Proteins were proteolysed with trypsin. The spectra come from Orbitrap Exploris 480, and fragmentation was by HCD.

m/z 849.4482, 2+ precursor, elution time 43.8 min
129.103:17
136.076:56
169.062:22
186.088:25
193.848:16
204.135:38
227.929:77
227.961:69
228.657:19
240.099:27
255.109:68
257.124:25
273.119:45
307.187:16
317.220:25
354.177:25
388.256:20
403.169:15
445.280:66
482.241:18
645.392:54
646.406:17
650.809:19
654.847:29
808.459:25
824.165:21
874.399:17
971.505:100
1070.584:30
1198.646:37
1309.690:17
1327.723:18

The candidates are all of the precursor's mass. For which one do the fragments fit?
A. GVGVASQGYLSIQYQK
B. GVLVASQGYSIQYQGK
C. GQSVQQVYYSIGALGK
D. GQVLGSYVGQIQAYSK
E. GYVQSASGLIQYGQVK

The answer is C.

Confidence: 0.99
Fragment matches: y1-H2O at 129.103 | imm. Y at 136.076 | b2-NH3 at 169.062 | b2 at 186.088 | y2 at 204.135 | b3-H2O at 255.109 | int. QQ at 257.124 | b3 at 273.119 | y3 at 317.220 | b4-H2O at 354.177 | y4 at 388.256 | y5 at 445.280 | b5-H2O at 482.241 | y7 at 645.392 | y12-H2O^2 at 654.847 | y8 at 808.459 | y9 at 971.505 | y10 at 1070.584 | y11 at 1198.646 | y12-NH3 at 1309.690